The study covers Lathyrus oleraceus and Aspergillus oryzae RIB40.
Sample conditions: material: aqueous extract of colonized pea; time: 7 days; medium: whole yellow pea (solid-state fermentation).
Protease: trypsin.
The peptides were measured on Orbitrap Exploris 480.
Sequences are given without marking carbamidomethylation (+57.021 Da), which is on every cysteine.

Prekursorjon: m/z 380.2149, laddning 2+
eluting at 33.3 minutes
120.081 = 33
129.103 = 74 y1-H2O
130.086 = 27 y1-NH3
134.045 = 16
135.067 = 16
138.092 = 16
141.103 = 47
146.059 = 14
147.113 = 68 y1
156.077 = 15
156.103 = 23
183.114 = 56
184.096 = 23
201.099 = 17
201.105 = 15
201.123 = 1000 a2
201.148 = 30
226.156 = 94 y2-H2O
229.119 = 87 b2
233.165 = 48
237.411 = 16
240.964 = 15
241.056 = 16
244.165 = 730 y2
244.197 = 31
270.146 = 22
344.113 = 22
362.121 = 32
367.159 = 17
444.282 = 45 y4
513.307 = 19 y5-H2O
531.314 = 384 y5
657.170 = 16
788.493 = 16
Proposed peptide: DLSSIPK
Assignment confidence: 95%
Close rivals: n/a
Formula: C33H58N8O12
Calculated monoisotopic mass: 758.4174 Da
Intensity explained: 82%
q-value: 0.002
Neutral mass: 758.415 Da